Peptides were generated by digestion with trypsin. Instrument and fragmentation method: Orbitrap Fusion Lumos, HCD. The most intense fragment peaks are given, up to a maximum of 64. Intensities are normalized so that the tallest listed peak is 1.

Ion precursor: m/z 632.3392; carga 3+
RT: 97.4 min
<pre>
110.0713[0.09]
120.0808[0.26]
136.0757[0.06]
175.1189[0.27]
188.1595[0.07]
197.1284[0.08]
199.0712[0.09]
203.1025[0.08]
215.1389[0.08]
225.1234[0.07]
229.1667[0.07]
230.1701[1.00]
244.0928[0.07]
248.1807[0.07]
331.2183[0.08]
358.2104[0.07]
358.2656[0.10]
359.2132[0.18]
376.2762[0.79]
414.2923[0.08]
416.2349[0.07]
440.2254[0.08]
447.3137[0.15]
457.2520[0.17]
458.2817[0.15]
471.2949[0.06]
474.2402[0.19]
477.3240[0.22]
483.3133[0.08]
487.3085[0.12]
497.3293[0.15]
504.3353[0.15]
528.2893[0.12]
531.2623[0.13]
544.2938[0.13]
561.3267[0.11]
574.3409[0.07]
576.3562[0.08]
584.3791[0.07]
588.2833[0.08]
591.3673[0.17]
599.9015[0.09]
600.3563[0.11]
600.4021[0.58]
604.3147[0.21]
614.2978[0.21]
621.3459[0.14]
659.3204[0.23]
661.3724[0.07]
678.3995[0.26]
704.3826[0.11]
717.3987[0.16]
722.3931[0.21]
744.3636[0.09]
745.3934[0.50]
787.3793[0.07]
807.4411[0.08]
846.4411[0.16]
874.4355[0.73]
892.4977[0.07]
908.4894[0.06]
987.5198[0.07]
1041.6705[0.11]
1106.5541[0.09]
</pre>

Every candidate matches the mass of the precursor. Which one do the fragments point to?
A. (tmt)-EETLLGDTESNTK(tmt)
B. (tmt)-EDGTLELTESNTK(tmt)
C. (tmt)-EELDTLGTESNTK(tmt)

B. Count the b and y ions that match: 9 for A, 12 for B and 9 for C.

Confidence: 0.99
Labelled peaks:
  230.1701 tag ion
  331.2183 a1
  358.2656 y1-H2O
  359.2132 b1
  376.2762 y1
  474.2402 b2
  477.3240 y2
  531.2623 b3
  574.3409 y3-NH3
  591.3673 y3
  614.2978 b4-H2O
  661.3724 y4-NH3
  678.3995 y4
  717.3987 a5
  745.3934 b5
  807.4411 y5
  846.4411 a6
  874.4355 b6
  908.4894 y6
  987.5198 b7